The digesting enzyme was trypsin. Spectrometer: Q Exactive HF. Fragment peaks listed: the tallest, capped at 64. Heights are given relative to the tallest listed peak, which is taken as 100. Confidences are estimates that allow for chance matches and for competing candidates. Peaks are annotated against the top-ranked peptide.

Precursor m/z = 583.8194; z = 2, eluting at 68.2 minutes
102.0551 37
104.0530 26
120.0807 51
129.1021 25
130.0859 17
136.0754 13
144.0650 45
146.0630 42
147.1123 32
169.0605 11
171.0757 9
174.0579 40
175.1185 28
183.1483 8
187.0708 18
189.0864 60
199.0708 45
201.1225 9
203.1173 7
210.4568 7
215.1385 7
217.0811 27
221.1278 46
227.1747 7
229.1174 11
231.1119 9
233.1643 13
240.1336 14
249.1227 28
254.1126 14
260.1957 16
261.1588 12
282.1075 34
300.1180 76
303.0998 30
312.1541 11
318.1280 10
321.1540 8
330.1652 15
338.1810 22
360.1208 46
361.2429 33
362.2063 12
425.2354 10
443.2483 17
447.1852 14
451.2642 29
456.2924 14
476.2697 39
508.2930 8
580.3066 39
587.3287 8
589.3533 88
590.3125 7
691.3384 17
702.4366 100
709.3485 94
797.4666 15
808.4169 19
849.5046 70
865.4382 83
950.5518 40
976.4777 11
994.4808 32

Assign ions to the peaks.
{"147.1123": "y1", "260.1957": "y2", "361.2429": "y3", "476.2697": "y4", "589.3533": "y5", "702.4366": "y6", "849.5046": "y7", "950.5518": "y8", "217.0811": "b2", "318.1280": "b3", "129.1021": "y1-H2O", "130.0859": "y1-NH3", "199.0708": "b2-H2O", "300.1180": "b3-H2O", "447.1852": "b4-H2O", "189.0864": "a2", "201.1225": "internal LD-CO", "215.1385": "internal TL", "221.1278": "internal TF-CO", "227.1747": "internal IL", "229.1174": "internal LD", "231.1119": "internal TF-H2O", "233.1643": "internal FI-CO", "249.1227": "internal TF", "261.1588": "internal FI", "312.1541": "internal LDT-H2O", "330.1652": "internal LDT", "362.2063": "internal TFI", "443.2483": "internal ILDT", "120.0807": "imm. F"}

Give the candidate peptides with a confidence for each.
{"DTTFILDTLK": 0.99}

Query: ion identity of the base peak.
Ion y6 is the peak at m/z 702.4366: the last 6 residues (ILDTLK), charge 1+.

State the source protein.
E1 ubiquitin-activating enzyme (LOC116294644, A0A6P8HP33, Actinia tenebrosa), residues 786 to 795.